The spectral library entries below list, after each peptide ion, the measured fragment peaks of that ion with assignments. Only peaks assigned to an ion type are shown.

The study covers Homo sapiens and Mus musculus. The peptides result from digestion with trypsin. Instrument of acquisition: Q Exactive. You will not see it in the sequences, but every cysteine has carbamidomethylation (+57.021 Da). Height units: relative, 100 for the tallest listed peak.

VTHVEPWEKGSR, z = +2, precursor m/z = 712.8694
110.071   58 [imm H]
175.118   23 [y(1)+]
209.138   18 [int(HV-CO)]
237.134   18 [int(HV)]
240.132   11 [int(EK-H2O)]
258.143   17 [int(EK)]
319.167   9 [y(3)+]
320.170   25 [b(3)-H2O+]
338.180   89 [b(3)+]
366.175   16 [int(HVE)]
409.255   17 [a(4)+]
437.249   29 [b(4)+]
447.266   13 [y(4)+]
544.273   11 [y(9)++]
548.271   12 [b(5)-H2O+]
566.288   26 [b(5)+]
612.806   86 [y(10)++]
663.326   23 [y(11)++]
704.349   23 [precursor-NH3++]
859.441   100 [y(7)+]
988.478   71 [y(8)+]
1087.552   58 [y(9)+]
Estimated confidence: confident, 99%

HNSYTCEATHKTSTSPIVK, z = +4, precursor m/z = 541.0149
183.149   15 [int(PI-CO)]
211.143   18 [int(PI)]
228.662   18 [y(4)++]
239.113   19 [int(TH)]
246.180   64 [y(2)+]
252.108   77 [b(2)+]
266.160   16 [int(HK)]
290.079   18 [int(CE)]
293.123   16 [b(5)-H2O++]
302.129   24 [b(5)++]
321.129   18 [b(3)-H2O+]
339.140   64 [b(3)+]
456.317   55 [y(4)+]
474.208   18 [a(4)+]
484.193   33 [b(4)-H2O+]
502.202   100 [b(4)+]
543.348   23 [y(5)+]
549.323   32 [y(10)++]
585.240   71 [b(5)-H2O+]
599.841   32 [y(11)++]
603.250   55 [b(5)+]
626.357   13 [y(12)-H2O++]
635.360   66 [y(12)++]
644.398   14 [y(6)+]
690.875   34 [y(13)-H2O++]
699.881   66 [y(13)++]
731.427   28 [y(7)+]
763.280   19 [b(6)+]
771.386   17 [y(14)-NH3++]
779.896   66 [y(14)++]
830.419   22 [y(15)++]
832.475   67 [y(8)+]
892.320   17 [b(7)+]
960.570   40 [y(9)+]
Estimated confidence: confident, 99%

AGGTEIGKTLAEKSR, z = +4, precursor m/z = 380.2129
129.065   33 [b(2)+]
175.118   44 [y(1)+]
198.087   23 [int(GGT-H2O)]
216.097   21 [int(GGT)]
390.244   28 [y(3)+]
444.919   22 [y(12)+++]
482.933   27 [y(14)+++]
495.288   100 [y(9)++]
519.286   40 [y(4)+]
551.831   99 [y(10)++]
590.324   87 [y(5)+]
607.347   34 [y(11)-H2O++]
703.405   29 [y(6)+]
804.452   42 [y(7)+]
Estimated confidence: confident, 99%